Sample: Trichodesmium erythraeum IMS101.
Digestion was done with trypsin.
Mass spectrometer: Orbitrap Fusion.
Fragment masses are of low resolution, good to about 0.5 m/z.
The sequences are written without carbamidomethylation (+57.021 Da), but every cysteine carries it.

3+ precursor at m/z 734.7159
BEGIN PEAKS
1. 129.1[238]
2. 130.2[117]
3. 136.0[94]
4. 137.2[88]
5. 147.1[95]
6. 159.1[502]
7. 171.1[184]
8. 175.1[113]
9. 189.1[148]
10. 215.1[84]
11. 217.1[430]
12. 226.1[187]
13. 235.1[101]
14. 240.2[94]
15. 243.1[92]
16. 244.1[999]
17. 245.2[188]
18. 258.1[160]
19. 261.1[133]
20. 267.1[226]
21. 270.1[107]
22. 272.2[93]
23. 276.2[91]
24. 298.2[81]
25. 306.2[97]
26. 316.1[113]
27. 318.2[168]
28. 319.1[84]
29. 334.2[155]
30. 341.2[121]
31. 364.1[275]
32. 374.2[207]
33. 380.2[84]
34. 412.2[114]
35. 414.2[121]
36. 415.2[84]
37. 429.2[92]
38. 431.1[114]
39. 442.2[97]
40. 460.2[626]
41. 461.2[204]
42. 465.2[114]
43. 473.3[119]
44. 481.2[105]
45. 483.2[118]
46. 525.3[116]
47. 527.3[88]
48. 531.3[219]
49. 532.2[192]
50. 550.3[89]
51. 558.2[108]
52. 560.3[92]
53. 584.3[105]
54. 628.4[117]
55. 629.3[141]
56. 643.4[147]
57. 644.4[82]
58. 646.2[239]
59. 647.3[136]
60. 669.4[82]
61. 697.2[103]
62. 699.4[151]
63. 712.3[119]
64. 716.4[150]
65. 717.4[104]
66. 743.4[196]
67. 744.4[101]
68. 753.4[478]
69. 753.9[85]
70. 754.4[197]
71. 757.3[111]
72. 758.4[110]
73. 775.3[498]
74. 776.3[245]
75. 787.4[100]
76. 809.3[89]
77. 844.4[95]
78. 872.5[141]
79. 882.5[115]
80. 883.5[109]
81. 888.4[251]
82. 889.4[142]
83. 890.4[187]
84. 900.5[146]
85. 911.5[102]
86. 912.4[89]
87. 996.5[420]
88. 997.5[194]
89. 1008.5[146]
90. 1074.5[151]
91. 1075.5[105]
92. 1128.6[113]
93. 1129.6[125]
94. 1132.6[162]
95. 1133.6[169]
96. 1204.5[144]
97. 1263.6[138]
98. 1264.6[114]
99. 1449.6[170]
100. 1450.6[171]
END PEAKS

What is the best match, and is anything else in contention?
1) EKPYLVGLVEWIEDAPSEK [99%]

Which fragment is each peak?
- 460.2: y4
- 159.1: W immonium
- 775.3: y7
- 888.4: y8
- 776.3: y7 isotope
- 646.2: y6
- 531.3: y5
- 461.2: y4 isotope
- 258.1: b2
- 1074.5: y9
- 900.5: b8
- 889.4: y8 isotope
- 629.3: y6-NH3
- 882.5: b8-H2O
- 1128.6: b10
- 316.1: b5++
- 757.3: y7-H2O
- 1075.5: y9 isotope
- 787.4: b7
- 147.1: y1
- 136.0: Y immonium
- 276.2: y2

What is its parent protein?
Peptidase S16, lon-like (Tery_0478, Q118Z0), residues 100 to 118.

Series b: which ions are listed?
b2, b5, b7, b8 and b10.